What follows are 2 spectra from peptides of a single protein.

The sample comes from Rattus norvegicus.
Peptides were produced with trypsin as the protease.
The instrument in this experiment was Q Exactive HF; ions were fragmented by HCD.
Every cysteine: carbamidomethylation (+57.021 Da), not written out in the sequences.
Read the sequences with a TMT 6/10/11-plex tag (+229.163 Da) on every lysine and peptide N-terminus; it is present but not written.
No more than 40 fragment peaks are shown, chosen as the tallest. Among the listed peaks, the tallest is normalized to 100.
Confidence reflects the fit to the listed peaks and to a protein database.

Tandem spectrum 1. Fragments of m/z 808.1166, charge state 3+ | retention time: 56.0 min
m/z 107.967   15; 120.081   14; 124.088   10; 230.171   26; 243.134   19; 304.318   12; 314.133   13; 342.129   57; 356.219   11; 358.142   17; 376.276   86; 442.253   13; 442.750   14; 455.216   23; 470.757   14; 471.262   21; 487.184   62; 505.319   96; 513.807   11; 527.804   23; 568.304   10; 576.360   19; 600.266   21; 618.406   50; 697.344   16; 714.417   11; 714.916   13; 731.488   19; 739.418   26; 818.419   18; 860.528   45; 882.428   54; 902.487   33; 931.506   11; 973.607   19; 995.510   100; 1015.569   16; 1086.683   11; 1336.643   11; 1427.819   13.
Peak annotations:
- y1 +K, 376.276
- y2 +E, 505.319
- y3 +L, 618.406
- y4 +L, 731.488
- y5 +E, 860.528
- y6 +I, 973.607
- y7 +L, 1086.683
- y10 +PN[Deamidated]E, 1427.819
- y10²⁺, 714.417
- b6, 882.428
- b7 +L, 995.510
- b10 +PN[Deamidated]E, 1336.643
- b7-CH4SO, 931.506
- int. EL, 243.134
- int. PN[Deamidated]E, 342.129
- int. ELI, 356.219
- int. LPN[Deamidated]E, 455.216
- int. PN[Deamidated]ELIE, 697.344
- immonium F, 120.081
- tag ion, 230.171
- y10²⁺ M+1, 714.916
Peptide call: AFM[Oxidation]TADLPN[Deamidated]ELIELLEK - 0.95

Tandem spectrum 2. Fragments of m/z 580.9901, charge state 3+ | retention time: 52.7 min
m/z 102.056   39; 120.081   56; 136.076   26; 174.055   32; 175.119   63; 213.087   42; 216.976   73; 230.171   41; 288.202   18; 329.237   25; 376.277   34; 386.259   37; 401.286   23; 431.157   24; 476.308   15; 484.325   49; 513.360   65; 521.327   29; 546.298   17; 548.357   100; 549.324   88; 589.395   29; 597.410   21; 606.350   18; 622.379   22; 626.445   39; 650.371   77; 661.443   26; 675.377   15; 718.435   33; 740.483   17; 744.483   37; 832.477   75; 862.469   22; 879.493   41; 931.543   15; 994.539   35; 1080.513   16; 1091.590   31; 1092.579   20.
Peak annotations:
- y1 +R, 175.119
- y2 +L, 288.202
- y3 +L, 401.286
- y4 +F, 548.357
- y5 +I, 661.443
- y6 +W[Dioxidation], 879.493
- y7 +D, 994.539
- y8 +P, 1091.590
- y8²⁺, 546.298
- b1 +V, 329.237
- b2 +G, 386.259
- b3 +Y, 549.324
- b4 +T, 650.371
- b7 +PDW[Dioxidation], 1080.513
- y6-NH3, 862.469
- a3, 521.327
- a4, 622.379
- int. PD, 213.087
- int. PDW[Dioxidation], 431.157
- immonium F, 120.081
- immonium Y, 136.076
- tag ion, 230.171
Peptide call: VGYTPDW[Dioxidation]IFLLR - 0.90

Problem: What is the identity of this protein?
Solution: Clathrin heavy chain 1 (Cltc, P11442).